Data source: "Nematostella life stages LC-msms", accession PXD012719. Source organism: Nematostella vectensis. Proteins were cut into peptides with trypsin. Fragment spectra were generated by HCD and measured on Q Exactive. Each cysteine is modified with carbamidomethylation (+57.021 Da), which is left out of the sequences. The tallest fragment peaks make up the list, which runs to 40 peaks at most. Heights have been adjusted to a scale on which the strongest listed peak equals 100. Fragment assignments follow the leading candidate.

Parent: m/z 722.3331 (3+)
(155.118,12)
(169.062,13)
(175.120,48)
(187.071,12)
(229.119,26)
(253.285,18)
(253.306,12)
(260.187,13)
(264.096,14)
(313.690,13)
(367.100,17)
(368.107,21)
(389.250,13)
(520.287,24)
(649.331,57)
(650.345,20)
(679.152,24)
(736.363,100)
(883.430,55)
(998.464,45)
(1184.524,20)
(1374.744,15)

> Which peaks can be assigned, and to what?
736.363 y6
649.331 y5
883.430 y7
175.120 y1
998.464 y8
229.119 b2
520.287 y4
1184.524 y10
389.250 y3
169.062 internal-EG-H2O
187.071 internal-EG

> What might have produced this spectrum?
VEIESFFEGEDFSEMLTR, probability 0.99

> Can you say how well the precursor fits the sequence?
Theory gives m/z 722.3296; the error is then +4.8 ppm.

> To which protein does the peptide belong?
Endoplasmic reticulum chaperone BIP (NEMVEDRAFT_v1g216823, A7SSL5), residues 311 to 328.

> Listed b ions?
b2.